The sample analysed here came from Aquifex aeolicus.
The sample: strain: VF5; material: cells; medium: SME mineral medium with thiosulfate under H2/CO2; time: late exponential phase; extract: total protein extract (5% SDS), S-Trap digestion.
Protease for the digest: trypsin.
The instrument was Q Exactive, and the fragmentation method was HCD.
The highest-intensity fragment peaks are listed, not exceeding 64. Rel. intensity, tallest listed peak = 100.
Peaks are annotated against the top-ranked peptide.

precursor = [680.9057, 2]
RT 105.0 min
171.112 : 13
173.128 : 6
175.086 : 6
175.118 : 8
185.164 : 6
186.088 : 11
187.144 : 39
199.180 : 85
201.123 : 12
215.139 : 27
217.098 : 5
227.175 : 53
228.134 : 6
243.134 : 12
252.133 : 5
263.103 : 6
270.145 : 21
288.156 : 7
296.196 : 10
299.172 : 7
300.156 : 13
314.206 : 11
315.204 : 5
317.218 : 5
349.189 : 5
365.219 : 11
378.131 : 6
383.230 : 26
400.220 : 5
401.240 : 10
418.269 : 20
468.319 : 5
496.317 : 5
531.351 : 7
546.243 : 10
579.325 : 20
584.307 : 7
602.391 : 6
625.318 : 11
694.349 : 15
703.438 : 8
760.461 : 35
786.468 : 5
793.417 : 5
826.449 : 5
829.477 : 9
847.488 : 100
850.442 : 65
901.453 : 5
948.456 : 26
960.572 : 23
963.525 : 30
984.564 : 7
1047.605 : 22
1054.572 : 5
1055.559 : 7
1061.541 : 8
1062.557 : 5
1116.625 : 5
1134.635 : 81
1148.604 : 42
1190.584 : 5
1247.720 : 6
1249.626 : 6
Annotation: y3 (317.218), y4 (418.269), y5 (531.351), y6 (602.391), y7 (703.438), y8 (760.461), y9 (847.488), y10 (960.572), y11 (1047.605), y12 (1134.635), y13 (1247.720), b2 (227.175), b3 (314.206), b4 (401.240), y9-H2O (829.477), y12-H2O (1116.625), b3-H2O (296.196), b4-H2O (383.230), b5-H2O (496.317), a2 (199.180), int AV (171.112), int LS-CO (173.128), int IT-CO (187.144), int LS (201.123), int IT (215.139), int LSS-H2O (270.145), int LSS (288.156)
Candidate sequences:
#1 LLSSISGTAITAVK (99%)
Elemental formula: C60H109N15O20
Calculated mass: 1359.7973 Da
Share of listed intensity explained: 61%
Bond coverage: 11 of 13
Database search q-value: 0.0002
Source protein: DNA-directed RNA polymerase subunit alpha (rpoA, O66483)
Protein positions: 44-57
Protein's organism: Aquifex aeolicus
Precursor neutral mass: 1359.797 Da
Stretches of unproven order: A12-K14